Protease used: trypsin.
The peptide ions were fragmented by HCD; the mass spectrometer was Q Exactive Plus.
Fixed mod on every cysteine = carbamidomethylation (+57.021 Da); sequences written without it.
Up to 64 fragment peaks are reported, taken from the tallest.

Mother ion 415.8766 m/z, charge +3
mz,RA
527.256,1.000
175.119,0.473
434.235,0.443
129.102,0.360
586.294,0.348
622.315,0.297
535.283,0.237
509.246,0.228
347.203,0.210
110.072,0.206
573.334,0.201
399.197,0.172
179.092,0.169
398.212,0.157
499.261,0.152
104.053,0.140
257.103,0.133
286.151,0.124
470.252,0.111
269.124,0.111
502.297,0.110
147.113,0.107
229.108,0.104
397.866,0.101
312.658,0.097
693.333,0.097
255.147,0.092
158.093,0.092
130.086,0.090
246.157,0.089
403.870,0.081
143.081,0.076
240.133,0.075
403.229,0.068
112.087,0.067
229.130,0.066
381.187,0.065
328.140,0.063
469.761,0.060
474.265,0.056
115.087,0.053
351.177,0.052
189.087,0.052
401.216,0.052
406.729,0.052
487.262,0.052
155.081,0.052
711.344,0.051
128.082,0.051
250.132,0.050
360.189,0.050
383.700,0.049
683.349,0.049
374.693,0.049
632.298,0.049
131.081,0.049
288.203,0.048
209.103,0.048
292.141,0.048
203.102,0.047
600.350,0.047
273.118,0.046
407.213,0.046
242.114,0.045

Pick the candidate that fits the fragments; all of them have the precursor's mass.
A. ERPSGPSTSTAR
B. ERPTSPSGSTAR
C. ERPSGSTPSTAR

Best fit: A

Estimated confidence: almost certain
Interpreted peaks: b5+ (527.256); y1+ (175.119); y4+ (434.235); y6+ (622.315); y5+ (535.283); b5-H2O+ (509.246); y3+ (347.203); internal RPSG (398.212); a5+ (499.261); b2+ (286.151); b2-NH3+ (269.124); b6++ (312.658); b7-H2O+ (693.333); y1-NH3+ (158.093); y2+ (246.157); immonium R-NH3 (112.087); y2-NH3+ (229.130); internal ST (189.087); internal GP (155.081); b7+ (711.344); y7++ (360.189); a7+ (683.349); internal PSG (242.114)